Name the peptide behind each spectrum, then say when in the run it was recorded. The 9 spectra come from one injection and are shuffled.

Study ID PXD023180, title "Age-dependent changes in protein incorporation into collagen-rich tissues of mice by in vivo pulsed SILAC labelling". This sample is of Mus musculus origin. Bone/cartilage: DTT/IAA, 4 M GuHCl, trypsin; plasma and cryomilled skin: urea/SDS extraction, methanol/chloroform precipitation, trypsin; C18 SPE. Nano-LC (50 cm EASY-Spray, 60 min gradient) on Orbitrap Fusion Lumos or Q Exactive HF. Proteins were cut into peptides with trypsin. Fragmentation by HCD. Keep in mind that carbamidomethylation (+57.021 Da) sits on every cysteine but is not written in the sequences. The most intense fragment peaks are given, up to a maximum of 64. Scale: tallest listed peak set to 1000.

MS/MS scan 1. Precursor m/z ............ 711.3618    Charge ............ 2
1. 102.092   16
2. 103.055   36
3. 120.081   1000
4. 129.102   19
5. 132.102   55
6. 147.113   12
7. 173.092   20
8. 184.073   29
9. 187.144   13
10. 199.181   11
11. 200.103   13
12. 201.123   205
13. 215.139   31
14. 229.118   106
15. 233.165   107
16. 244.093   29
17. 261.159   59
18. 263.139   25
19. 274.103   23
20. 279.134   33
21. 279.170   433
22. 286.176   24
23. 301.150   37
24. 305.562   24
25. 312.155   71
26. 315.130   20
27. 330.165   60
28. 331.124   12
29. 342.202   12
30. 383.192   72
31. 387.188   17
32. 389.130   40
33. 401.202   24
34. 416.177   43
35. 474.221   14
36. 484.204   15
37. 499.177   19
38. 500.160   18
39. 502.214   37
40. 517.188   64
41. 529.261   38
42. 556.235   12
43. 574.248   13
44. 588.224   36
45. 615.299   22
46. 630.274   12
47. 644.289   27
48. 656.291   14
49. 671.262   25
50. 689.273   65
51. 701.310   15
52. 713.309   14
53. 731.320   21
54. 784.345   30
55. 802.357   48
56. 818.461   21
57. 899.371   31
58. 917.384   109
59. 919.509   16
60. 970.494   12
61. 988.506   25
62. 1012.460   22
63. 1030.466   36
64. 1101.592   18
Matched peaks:
132.102 y_1 +L
279.170 y_2 +F
229.118 b_2 +DI
330.165 b_3 +T
401.202 b_4 +A
529.261 b_5 +Q
644.289 b_6 +D
731.320 b_7 +S
802.357 b_8 +A
917.384 b_9 +D
1030.466 b_10 +I
261.159 y_2-H2O
312.155 b_3-H2O
383.192 b_4-H2O
713.309 b_7-H2O
784.345 b_8-H2O
899.371 b_9-H2O
1012.460 b_10-H2O
201.123 a_2
173.092 internal TA
187.144 internal IT-CO
200.103 internal AQ
215.139 internal IT
244.093 internal QD
274.103 internal DSA
286.176 internal ITA
301.150 internal TAQ
315.130 internal AQD
331.124 internal QDS
342.202 internal DII
387.188 internal SADI
389.130 internal DSAD
416.177 internal TAQD
120.081 immonium F
Rank 1: DITAQDSADIIFL
Chance of being right: 99%
tR = 79.1 min

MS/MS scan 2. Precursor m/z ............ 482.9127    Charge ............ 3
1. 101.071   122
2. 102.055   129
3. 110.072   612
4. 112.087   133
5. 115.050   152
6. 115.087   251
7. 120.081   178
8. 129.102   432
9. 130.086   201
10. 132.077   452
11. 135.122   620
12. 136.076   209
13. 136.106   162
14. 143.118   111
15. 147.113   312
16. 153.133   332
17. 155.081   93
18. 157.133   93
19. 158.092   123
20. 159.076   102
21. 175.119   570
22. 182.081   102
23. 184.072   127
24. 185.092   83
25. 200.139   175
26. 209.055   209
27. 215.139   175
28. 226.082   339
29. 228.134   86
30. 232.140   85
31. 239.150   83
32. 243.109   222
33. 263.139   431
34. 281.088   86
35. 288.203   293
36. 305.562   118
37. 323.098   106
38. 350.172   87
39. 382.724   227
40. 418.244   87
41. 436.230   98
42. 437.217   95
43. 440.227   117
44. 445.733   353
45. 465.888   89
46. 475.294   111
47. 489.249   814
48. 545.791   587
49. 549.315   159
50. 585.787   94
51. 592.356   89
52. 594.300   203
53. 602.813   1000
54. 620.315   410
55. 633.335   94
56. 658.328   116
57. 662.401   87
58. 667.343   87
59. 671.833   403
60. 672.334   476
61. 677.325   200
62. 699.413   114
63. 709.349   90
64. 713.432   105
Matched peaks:
175.119 y_1 +R
436.230 y_3 +FN
620.315 y_5 +PS
445.733 y_7^2 +NR
489.249 y_8^2 +S
545.791 y_9^2 +L
602.813 y_10^2 +N
243.109 b_2 +NQ
158.092 y_1-NH3
437.217 y_7-NH3^2
594.300 y_10-NH3^2
658.328 y_11-NH3^2
226.082 b_2-NH3
101.071 immonium Q
112.087 immonium R-NH3
120.081 immonium F
Rank 1: NQNLSNRPSFNR
Chance of being right: 99%
tR = 26.3 min

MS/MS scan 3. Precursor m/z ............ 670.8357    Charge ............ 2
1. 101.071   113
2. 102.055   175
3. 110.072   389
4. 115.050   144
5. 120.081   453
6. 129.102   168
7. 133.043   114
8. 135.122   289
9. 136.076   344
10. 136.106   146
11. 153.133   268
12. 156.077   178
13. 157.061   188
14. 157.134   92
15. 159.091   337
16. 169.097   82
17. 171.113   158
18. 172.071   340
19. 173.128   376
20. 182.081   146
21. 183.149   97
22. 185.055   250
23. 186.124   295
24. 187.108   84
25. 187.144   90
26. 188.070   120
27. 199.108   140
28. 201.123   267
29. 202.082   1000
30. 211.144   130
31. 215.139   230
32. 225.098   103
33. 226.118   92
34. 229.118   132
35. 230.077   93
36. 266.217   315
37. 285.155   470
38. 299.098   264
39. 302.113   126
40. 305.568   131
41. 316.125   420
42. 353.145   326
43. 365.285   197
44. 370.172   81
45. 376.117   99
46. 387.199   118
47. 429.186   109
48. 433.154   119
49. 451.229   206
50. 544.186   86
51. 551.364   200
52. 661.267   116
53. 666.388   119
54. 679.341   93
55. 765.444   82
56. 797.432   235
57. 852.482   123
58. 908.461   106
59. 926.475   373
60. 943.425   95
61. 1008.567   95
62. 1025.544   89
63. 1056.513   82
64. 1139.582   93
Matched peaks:
153.133 y_1 +K[Label:13C(6)]
266.217 y_2 +L
365.285 y_3 +V
551.364 y_4 +W
666.388 y_5 +D
797.432 y_6 +M
926.475 y_7 +E
1025.544 y_8 +V
1139.582 y_9 +N
202.082 b_2 +SN
316.125 b_3 +N
135.122 y_1-H2O
136.106 y_1-NH3
908.461 y_7-H2O
185.055 b_2-NH3
299.098 b_3-NH3
376.117 internal EMD
433.154 internal MDW
102.055 immonium E
159.091 immonium W
Rank 1: SNNVEMDWVLK[Label:13C(6)]
Chance of being right: 99%
tR = 50.7 min

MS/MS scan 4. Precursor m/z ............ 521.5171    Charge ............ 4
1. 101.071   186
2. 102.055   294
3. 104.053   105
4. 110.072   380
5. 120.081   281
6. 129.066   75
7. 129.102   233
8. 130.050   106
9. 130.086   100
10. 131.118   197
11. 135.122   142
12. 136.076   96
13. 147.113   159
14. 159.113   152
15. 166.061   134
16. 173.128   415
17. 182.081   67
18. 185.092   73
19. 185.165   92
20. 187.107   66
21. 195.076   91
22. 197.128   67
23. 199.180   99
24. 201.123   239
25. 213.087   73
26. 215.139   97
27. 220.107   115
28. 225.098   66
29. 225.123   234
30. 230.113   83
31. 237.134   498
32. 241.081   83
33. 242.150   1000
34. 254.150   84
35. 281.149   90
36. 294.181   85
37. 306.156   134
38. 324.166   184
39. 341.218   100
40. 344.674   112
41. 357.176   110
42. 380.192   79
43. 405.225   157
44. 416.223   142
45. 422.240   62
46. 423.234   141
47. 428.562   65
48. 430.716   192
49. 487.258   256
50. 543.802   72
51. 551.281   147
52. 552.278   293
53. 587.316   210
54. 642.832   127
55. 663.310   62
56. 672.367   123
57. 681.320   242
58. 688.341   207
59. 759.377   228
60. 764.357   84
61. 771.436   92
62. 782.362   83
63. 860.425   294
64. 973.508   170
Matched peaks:
147.113 y_1 +K
294.181 y_2 +F
422.240 y_3 +Q
551.281 y_4 +E
688.341 y_5 +H
344.674 y_5^2
759.377 y_6 +A
380.192 y_6^2
860.425 y_7 +T
430.716 y_7^2
973.508 y_8 +L
487.258 y_8^2
543.802 y_9^2 +L
587.316 y_10^2 +S
237.134 b_2 +VH
324.166 b_3 +S
423.234 b_4 +V
552.278 b_5 +E
681.320 b_6 +E
782.362 b_7 +T
129.102 y_1-H2O
130.086 y_1-NH3
642.832 y_11-NH3^2
306.156 b_3-H2O
405.225 b_4-H2O
663.310 b_6-H2O
764.357 b_7-H2O
159.113 internal SV-CO
173.128 internal SL-CO
187.107 internal SV
197.128 internal LT-H2O
201.123 internal SL
215.139 internal LT
225.098 internal HS
230.113 internal TQ
101.071 immonium Q
102.055 immonium E
110.072 immonium H
120.081 immonium F
Rank 1: VHSVEETQSLLTAHEQFK
Chance of being right: 99%
tR = 37.8 min

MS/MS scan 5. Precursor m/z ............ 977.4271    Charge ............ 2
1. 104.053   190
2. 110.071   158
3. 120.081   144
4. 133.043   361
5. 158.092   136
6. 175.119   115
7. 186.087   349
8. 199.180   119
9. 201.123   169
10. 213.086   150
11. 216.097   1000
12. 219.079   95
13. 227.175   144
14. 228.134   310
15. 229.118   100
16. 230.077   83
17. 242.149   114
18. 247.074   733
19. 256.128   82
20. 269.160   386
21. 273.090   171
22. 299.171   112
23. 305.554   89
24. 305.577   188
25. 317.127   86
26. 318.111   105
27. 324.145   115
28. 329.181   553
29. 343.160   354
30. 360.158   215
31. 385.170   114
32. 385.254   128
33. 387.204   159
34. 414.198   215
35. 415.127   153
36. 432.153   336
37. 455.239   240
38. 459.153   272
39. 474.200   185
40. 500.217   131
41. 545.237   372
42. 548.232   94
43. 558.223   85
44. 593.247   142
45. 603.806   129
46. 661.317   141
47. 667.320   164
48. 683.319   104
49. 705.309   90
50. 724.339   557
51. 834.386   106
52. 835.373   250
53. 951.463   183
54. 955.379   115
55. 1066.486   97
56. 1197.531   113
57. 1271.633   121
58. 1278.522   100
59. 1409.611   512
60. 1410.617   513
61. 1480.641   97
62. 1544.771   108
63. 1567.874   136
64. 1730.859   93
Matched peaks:
269.160 y_2 +HL
455.239 y_3 +W
667.320 y_5 +PD
724.339 y_6 +G
951.463 y_8 +VQ
1066.486 y_9 +D
1197.531 y_10 +M
1409.611 y_12 +PD
705.309 y_12^2
1480.641 y_13 +A
247.074 b_2 +MD
360.158 b_3 +I
474.200 b_4 +N
545.237 b_5 +A
834.386 y_7-H2O
835.373 y_7-NH3
219.079 a_2
299.171 internal INA
343.160 internal DIN
414.198 internal DINA
459.153 internal PDMD
558.223 internal PDMDV
104.053 immonium M
110.071 immonium H
1410.617 y_12 iso1
Rank 1: MDINAPDMDVQGPDWHL
Chance of being right: 99%
tR = 62.5 min

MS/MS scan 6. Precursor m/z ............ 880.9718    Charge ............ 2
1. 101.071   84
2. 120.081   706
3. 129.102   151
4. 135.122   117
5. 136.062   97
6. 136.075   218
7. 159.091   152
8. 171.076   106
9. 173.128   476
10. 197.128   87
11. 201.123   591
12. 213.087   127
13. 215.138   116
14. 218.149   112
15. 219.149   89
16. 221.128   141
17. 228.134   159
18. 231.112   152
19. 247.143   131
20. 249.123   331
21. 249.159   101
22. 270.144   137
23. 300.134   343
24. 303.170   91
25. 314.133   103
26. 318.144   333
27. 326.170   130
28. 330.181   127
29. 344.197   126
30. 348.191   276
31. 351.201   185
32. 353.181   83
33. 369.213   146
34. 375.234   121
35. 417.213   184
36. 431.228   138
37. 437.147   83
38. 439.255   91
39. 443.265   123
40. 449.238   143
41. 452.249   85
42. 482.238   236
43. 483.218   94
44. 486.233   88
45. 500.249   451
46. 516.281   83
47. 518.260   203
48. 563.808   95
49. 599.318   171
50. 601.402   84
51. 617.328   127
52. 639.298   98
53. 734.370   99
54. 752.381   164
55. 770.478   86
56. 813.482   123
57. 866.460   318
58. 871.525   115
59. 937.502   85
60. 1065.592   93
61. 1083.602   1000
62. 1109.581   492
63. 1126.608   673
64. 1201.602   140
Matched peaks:
218.149 y_2 +AK
375.234 y_3 +R[Deamidated]
601.402 y_5 +LL
813.482 y_7 +PD
1126.608 y_10 +PDT
563.808 y_10^2
201.123 b_2 +SI
348.191 b_3 +F
449.238 b_4 +T
129.102 y_1-H2O
1109.581 y_10-NH3
330.181 b_3-H2O
431.228 b_4-H2O
518.260 b_5-H2O
617.328 b_6-H2O
173.128 a_2
314.133 internal PDT
326.170 internal PDL
439.255 internal PDLL
639.298 internal PDTPDL
120.081 immonium F
Rank 1: SIFTSVPDTPDLLR[Deamidated]AK
Chance of being right: 90%
tR = 58.9 min

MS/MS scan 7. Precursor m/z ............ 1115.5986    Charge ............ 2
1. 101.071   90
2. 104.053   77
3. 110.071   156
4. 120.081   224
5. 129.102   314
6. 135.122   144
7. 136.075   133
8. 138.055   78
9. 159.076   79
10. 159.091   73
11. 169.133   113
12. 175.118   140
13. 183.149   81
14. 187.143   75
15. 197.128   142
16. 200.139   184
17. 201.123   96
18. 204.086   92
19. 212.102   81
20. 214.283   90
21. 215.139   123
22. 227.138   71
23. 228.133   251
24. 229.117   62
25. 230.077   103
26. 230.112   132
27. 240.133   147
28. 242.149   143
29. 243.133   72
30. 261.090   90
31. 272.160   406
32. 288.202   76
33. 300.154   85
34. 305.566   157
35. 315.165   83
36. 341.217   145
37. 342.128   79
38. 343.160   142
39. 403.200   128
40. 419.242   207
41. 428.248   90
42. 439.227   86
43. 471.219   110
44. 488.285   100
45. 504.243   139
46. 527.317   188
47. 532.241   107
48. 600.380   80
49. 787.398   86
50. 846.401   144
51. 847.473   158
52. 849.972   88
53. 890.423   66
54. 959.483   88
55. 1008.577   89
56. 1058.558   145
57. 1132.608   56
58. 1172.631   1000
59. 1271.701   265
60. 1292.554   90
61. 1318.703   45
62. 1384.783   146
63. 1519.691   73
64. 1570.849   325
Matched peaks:
175.118 y_1 +R
288.202 y_2 +L
419.242 y_3 +M
847.473 y_7
1172.631 y_10 +PLD
1271.701 y_11 +V
1384.783 y_12 +L
1570.849 y_14 +GE
849.972 y_15^2 +K
159.076 b_2 +SA
272.160 b_3 +I
403.200 b_4 +M
532.241 b_5 +E
846.401 b_8 +KGE
959.483 b_9 +L
1058.558 b_10 +V
504.243 a_5
169.133 internal VP-CO
197.128 internal VP
201.123 internal TV
215.139 internal EL-CO
229.117 internal LD
243.133 internal EL
261.090 internal ME
300.154 internal GEL
315.165 internal EKG
428.248 internal KGEL
104.053 immonium M
Rank 1: SAIMEKGELVPLDTVLDMLR
Chance of being right: 99%
tR = 69.7 min

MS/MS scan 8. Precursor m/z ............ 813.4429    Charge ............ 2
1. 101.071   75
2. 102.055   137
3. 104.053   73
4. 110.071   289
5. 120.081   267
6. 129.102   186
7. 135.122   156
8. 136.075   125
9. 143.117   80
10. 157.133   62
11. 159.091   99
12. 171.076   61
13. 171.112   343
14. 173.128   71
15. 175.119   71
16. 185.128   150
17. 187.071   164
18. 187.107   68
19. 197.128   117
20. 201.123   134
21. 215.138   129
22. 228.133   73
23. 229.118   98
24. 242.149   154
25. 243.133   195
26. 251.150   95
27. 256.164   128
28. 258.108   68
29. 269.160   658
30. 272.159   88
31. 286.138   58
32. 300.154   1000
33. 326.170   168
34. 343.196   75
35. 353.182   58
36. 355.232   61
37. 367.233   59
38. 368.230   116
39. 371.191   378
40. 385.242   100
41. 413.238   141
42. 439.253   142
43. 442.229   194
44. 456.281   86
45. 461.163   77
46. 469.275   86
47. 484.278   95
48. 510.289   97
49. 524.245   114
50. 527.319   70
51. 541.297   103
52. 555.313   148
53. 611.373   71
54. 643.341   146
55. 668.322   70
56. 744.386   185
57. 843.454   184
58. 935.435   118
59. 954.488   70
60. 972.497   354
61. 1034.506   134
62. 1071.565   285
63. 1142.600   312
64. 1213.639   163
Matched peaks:
269.160 y_2 +HL
368.230 y_3 +V
469.275 y_4 +T
643.341 y_6 +SS
744.386 y_7 +T
843.454 y_8 +V
972.497 y_9 +E
1071.565 y_10 +V
1142.600 y_11 +A
1213.639 y_12 +A
171.112 b_2 +LG
300.154 b_3 +E
413.238 b_4 +L
484.278 b_5 +A
555.313 b_6 +A
251.150 y_2-H2O
954.488 y_9-H2O
143.117 a_2
272.159 a_3
385.242 a_4
456.281 a_5
527.319 a_6
157.133 internal LA-CO
173.128 internal VT-CO
185.128 internal LA
187.071 internal GE
201.123 internal VT
215.138 internal EL-CO
229.118 internal VE
242.149 internal AAV
243.133 internal EL
256.164 internal LAA
355.232 internal LAAV
371.191 internal GELA
102.055 immonium E
110.071 immonium H
Rank 1: LGELAAVEVTSSTVHL
Chance of being right: 99%
tR = 57.4 min

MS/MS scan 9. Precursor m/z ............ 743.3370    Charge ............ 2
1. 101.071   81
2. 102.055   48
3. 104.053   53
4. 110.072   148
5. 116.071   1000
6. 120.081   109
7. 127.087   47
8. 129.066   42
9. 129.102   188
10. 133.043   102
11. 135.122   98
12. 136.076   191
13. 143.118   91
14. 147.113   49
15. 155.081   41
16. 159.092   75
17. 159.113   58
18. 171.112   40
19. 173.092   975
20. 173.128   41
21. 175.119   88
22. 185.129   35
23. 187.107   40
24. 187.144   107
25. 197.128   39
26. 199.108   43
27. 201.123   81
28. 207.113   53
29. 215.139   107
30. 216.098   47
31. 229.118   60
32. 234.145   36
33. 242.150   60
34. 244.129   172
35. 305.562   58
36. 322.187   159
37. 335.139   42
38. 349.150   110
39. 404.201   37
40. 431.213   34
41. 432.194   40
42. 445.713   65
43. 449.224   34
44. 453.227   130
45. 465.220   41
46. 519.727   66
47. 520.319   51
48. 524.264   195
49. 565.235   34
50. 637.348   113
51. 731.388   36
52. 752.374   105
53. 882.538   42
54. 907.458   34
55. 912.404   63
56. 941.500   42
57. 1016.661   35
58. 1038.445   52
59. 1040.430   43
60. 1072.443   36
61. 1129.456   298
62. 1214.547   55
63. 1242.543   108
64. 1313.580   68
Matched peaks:
116.071 y_1 +P
173.092 y_2 +G
244.129 y_3 +A
185.129 b_2 +AI
322.187 b_3 +H
453.227 b_4 +M
524.264 b_5 +A
637.348 b_6 +L
752.374 b_7 +D
912.404 b_8 +C
1072.443 b_9 +C
1129.456 b_10 +G
565.235 b_10^2
1242.543 b_11 +I
1313.580 b_12 +A
155.081 y_2-H2O
1214.547 a_11
101.071 internal AG-CO
129.066 internal AG
143.118 internal GI-CO
171.112 internal GI
201.123 internal LD-CO
229.118 internal LD
242.150 internal GIA
104.053 immonium M
110.072 immonium H
133.043 immonium C(cam)
Rank 1: AIHMALDCCGIAGP
Chance of being right: 99%
tR = 47.2 min